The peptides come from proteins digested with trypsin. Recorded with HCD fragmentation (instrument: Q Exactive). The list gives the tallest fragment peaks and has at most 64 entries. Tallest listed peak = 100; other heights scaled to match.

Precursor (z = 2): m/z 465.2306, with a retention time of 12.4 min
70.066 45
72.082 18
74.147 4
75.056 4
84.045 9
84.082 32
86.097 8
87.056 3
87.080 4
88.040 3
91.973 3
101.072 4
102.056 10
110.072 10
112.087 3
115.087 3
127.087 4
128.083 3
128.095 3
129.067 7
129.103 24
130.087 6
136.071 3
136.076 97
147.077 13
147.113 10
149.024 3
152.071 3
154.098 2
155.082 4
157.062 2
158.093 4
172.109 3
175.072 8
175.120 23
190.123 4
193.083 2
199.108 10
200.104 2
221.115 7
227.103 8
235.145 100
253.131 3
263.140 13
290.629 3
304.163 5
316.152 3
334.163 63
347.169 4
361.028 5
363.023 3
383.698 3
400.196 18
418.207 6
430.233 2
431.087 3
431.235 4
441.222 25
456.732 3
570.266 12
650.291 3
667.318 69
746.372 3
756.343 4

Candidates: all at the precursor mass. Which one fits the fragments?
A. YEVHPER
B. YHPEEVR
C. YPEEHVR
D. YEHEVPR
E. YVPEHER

The answer is E. Matched b and y ion counts: 3 for A, 2 for B, 2 for C, 2 for D and 8 for E.

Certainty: 0.98
Interpreted peaks:
m/z 175.12: y1
m/z 304.16: y2
m/z 441.22: y3
m/z 570.27: y4
m/z 667.32: y5
m/z 334.16: y5++
m/z 383.70: y6++
m/z 263.14: b2
m/z 158.09: y1-NH3
m/z 650.29: y5-NH3
m/z 235.15: a2
m/z 199.11: int. PE-CO
m/z 227.10: int. PE
m/z 70.07: imm(P)
m/z 72.08: imm(V)
m/z 84.05: imm(E-H2O)
m/z 102.06: imm(E)
m/z 110.07: imm(H)
m/z 112.09: imm(R-NH3)
m/z 136.08: imm(Y)